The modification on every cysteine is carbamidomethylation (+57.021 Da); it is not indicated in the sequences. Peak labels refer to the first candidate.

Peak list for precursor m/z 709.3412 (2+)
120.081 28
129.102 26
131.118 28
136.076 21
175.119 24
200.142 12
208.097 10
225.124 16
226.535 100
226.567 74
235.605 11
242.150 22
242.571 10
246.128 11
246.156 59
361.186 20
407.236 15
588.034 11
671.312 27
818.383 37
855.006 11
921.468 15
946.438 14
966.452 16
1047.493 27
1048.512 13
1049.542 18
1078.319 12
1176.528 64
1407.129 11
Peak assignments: 1176.528: y9+, 246.156: y2+, 818.383: y6+, 120.081: immonium F, 1047.493: y8+, 671.312: y5+, 175.119: y1+, 242.150: b2+, 136.076: immonium Y, 361.186: y3+, 225.124: b2-NH3+, 946.438: y7+
Candidates, best first:
1) IQETQFFYDAR (confident)
Molecular formula: C65H92N16O20; Calculated mass: 1416.6674 Da; Error: +0.3 ppm; Neutral mass: 1416.668 Da; Order taken from the database: I1-Q2, F7-Y8

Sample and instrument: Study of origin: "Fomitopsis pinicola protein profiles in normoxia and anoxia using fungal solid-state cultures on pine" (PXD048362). Organism(s): Fomitopsis pinicola. Protein cleavage by trypsin. Mass spectrometer: Orbitrap Exploris 480.